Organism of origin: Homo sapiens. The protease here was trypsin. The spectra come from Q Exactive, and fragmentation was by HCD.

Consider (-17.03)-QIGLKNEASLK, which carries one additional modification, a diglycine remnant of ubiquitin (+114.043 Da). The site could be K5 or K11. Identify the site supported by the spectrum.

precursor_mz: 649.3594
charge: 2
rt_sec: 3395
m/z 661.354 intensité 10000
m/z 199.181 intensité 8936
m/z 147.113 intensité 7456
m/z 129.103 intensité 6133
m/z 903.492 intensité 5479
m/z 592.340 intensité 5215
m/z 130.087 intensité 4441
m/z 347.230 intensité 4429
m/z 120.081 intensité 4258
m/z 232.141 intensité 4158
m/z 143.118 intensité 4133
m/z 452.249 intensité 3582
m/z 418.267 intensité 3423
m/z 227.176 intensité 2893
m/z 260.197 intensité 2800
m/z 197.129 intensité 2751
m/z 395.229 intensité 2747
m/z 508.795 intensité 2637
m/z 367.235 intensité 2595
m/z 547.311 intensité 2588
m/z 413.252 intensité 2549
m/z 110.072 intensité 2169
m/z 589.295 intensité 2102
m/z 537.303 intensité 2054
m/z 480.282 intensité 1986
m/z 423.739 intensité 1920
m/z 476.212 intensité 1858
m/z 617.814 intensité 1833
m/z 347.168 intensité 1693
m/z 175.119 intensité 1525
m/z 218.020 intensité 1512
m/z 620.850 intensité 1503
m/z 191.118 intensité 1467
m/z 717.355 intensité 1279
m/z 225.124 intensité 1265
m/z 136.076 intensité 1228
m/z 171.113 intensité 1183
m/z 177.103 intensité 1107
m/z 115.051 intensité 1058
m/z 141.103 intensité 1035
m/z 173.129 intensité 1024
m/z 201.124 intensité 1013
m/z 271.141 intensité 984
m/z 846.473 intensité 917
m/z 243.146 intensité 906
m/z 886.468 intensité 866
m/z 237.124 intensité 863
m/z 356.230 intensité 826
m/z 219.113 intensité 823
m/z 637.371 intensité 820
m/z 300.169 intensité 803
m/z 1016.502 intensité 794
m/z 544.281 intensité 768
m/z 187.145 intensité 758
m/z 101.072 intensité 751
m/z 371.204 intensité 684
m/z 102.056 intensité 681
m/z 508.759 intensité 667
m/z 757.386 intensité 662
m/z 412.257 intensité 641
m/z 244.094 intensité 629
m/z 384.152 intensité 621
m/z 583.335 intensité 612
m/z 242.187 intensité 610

So it is K5: (-17.03)-QIGLK(+114.04)NEASLK. Placement on K5 fits y1 at 147.113, y3 at 347.230 and y4 at 418.267; placement on K11 does not.

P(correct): 0.99
Matched peaks: 661.35 = y6, 147.11 = y1, 129.10 = y1-H2O, 903.49 = y7, 130.09 = y1-NH3, 347.23 = y3, 143.12 = int IG-CO, 452.25 = y7²⁺, 418.27 = y4, 260.20 = y2, 197.13 = a2, 395.23 = b4, 508.80 = y8²⁺, 367.24 = a4, 547.31 = y5, 413.25 = int GLK(+114.04), 537.30 = y9²⁺, 225.12 = b2, 171.11 = int IG, 173.13 = int SL-CO, 201.12 = int SL, 886.47 = y7-NH3, 356.23 = int LK(+114.04), 637.37 = b5, 101.07 = Imm-Q, 102.06 = Imm-E, 244.09 = int NE, 242.19 = y2-H2O